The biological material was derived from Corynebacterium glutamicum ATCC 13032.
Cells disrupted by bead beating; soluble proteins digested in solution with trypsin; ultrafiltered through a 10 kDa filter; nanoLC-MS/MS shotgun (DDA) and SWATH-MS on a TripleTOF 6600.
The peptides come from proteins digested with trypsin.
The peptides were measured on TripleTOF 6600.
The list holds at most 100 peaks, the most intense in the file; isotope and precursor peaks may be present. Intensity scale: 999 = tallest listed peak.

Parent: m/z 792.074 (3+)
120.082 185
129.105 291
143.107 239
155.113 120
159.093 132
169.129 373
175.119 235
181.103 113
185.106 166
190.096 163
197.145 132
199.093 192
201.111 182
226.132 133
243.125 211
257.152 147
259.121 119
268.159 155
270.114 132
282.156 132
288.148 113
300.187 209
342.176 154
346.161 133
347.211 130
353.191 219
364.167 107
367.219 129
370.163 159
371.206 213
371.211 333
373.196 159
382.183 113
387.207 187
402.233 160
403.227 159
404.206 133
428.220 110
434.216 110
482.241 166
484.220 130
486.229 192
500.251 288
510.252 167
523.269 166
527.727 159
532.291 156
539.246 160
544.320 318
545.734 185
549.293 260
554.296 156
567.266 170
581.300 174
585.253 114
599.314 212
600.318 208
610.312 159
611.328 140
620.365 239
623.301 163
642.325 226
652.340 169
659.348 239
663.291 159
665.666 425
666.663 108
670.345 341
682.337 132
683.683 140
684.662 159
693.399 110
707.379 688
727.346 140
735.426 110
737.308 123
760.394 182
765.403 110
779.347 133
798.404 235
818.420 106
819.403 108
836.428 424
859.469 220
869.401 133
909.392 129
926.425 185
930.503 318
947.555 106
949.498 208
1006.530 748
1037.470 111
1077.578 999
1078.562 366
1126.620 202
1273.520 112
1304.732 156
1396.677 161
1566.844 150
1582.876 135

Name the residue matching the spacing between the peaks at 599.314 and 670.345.
The gap is 71.031, which matches alanine (A), residue mass 71.037.

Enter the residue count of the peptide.
It has 26 residues.

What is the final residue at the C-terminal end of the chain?
Arginine (R).

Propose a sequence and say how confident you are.
GGGKADLAQGSGANIAGLESAFGAVR - confident

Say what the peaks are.
mz,ion
120.08,imm F
175.12,y(1)
282.16,b(4)-H2O
353.19,b(5)-H2O
371.21,b(5)
428.22,b(10)++
486.23,b(6)
500.25,b(12)++
532.29,y(5)-NH3
581.30,b(7)-H2O
599.31,b(7)
652.34,b(8)-H2O
670.35,b(8)
707.38,y(7)
760.39,y(16)++
798.40,b(9)
818.42,y(8)-H2O
819.40,y(8)-NH3
836.43,y(8)
949.50,y(9)
1006.53,y(10)
1077.58,y(11)

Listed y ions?
y1, y7, y8, y9, y10, y11 and y16.